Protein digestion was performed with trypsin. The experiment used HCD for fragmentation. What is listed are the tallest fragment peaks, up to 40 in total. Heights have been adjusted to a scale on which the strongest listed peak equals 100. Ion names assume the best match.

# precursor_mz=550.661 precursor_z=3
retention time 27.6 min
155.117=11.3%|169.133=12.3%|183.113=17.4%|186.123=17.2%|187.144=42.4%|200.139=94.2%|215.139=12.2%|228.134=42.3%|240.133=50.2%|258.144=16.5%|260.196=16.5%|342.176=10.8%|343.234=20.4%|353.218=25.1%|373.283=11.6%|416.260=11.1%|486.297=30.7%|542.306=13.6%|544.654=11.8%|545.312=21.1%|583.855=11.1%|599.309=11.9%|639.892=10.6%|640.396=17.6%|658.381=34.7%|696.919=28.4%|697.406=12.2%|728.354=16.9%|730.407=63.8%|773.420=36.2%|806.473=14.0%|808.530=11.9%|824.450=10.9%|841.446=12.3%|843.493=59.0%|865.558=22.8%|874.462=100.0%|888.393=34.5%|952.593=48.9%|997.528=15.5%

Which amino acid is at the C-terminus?
Lysine, K.

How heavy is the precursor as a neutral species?
1648.961 Da, the result of (m/z minus 1.00728) times 3.

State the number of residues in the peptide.
Peptide length = 15 residues.

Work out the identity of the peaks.
- y3 +PVK, 343.234
- y7, 808.530
- y8 +G, 865.558
- y9 +S, 952.593
- y12++ +LNV, 639.892
- y13++ +N, 696.919
- b2 +EK, 258.144
- b5 +NLN, 599.309
- b2-H2O, 240.133
- precursor-H2O+++, 544.654
- NLN internal, 342.176

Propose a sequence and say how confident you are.
EKNLNVSGPVRLPVK
Confidence in the match: very strong

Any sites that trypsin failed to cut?
Number missed: 2, directly after K2 and R11.